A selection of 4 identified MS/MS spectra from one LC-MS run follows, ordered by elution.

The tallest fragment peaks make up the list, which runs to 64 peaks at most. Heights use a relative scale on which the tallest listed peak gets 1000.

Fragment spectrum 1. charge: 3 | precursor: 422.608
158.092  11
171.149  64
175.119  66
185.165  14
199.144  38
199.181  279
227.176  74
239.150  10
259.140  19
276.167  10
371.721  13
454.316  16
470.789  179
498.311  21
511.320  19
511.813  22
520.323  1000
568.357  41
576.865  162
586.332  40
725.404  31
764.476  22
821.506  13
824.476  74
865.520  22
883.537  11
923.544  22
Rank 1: LIVVVRNPVTR
Match probability: 99%
Elemental formula: C57H104N18O14
Matched intensity: 95%
Neutral mass: 1264.802 Da
Fragment ions: y9 2+ = 520.32, a2 = 199.18, y8 2+ = 470.79, y10 2+ = 576.87, y7-NH3 = 824.48, b2 = 227.18, y1 = 175.12, VV-CO internal = 171.15, y10-NH3 2+ = 568.36, y5 = 586.33, VV internal = 199.14, y6-NH3 = 725.40, y9-NH3 2+ = 511.81, y8-NH3 = 923.54, y2-NH3 = 259.14, y9-H2O 2+ = 511.32, VVVR internal = 454.32, y6 2+ = 371.72, y1-NH3 = 158.09, y2 = 276.17

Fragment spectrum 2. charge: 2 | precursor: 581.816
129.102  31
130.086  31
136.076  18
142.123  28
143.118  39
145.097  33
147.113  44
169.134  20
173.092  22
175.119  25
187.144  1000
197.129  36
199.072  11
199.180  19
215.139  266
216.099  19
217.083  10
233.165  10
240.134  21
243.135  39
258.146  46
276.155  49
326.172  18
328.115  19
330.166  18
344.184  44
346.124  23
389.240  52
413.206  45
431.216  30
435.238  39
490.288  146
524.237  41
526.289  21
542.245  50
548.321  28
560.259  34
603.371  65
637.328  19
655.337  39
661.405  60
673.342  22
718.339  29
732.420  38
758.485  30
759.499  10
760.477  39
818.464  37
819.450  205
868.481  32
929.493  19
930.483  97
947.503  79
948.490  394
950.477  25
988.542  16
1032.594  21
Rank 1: TLESQ(+0.98)ITLEK
Match probability: 99%
Elemental formula: C50H87N11O20
Matched intensity: 78%
Source protein: Heparan sulfate glucosamine 3-O-sulfotransferase 2 (HS3ST2, Q9Y278)
Species: Homo sapiens
Neutral mass: 1161.617 Da
Fragment ions: a2 = 187.14, y8 = 948.49, b2 = 215.14, y7 = 819.45, y4 = 490.29, y8-H2O = 930.48, y5 = 603.37, y3 = 389.24, b5-H2O = 542.25, y2 = 276.16, y2-H2O = 258.15, b4-H2O = 413.21, y1 = 147.11, b3 = 344.18, b6-H2O = 655.34, LE internal = 243.14, y6 = 732.42, b2-H2O = 197.13, b5 = 560.26, y1-NH3 = 130.09, y1-H2O = 129.10, b4 = 431.22, ESQ(+0.98) internal = 346.12, b6 = 673.34, ESQ(+0.98)-H2O internal = 328.12, LES internal = 330.17, b3-H2O = 326.17, ES-H2O internal = 199.07, ES internal = 217.08

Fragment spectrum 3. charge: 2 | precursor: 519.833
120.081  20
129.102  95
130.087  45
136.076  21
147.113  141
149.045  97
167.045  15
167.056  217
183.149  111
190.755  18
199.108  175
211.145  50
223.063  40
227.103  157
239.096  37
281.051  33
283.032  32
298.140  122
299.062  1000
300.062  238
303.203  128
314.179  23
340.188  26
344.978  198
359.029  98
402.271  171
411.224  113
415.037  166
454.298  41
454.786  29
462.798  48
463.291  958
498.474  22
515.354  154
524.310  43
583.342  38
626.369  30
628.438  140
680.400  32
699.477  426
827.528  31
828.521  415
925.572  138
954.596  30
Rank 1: LPQ(+0.98)ALIVGVK
Match probability: 99%
Elemental formula: C49H87N11O13
Matched intensity: 59%
Source protein: Heparan sulfate glucosamine 3-O-sulfotransferase 2 (HS3ST2, Q9Y278)
Species: Homo sapiens
Neutral mass: 1037.651 Da
Fragment ions: y9 2+ = 463.29, y7 = 699.48, y8 = 828.52, PQ(+0.98)-CO internal = 199.11, y4 = 402.27, PQ(+0.98) internal = 227.10, y5 = 515.35, y1 = 147.11, y6 = 628.44, y9 = 925.57, y3 = 303.20, PQ(+0.98)A internal = 298.14, b4 = 411.22, a2 = 183.15, y1-H2O = 129.10, b2 = 211.15, y1-NH3 = 130.09, b5 = 524.31, b3 = 340.19

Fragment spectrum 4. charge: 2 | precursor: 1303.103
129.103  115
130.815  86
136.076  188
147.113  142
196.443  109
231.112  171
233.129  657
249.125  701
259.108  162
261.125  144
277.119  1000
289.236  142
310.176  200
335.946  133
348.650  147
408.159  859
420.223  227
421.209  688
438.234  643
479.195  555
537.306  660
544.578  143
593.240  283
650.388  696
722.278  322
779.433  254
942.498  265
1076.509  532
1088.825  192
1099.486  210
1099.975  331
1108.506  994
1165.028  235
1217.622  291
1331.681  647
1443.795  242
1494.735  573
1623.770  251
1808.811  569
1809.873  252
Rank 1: EFIPYM(+15.99)ANEYNFQYELVQYK
Match probability: 99%
Elemental formula: C123H169N25O36S
Matched intensity: 85%
Source protein: UDP-glucose:glycoprotein glucosyltransferase 1 (UGGT1, Q9NYU2)
Species: Homo sapiens
Neutral mass: 2604.191 Da
Fragment ions: b2 = 277.12, y17 2+ = 1108.51, PYM(+15.99) internal = 408.16, a2 = 249.13, y5 = 650.39, y3-NH3 = 421.21, y4 = 537.31, PY-CO internal = 233.13, y10 = 1331.68, y3 = 438.23, y11 = 1494.74, PYM(+15.99)A internal = 479.20, y17-CH4SO 2+ = 1076.51, y17-NH3 2+ = 1099.98, PYM(+15.99)ANE internal = 722.28, y9 = 1217.62, PYM(+15.99)AN internal = 593.24, y7 = 942.50, y6 = 779.43, y12 = 1623.77, y18 2+ = 1165.03, y3-H2O = 420.22, y17-H2O 2+ = 1099.49, y2 = 310.18, Y immonium = 136.08, b2-H2O = 259.11, PY internal = 261.13, y1 = 147.11, y1-H2O = 129.10

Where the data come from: The origin of the sample is Homo sapiens. The digestion used trypsin. The method of fragmentation was HCD.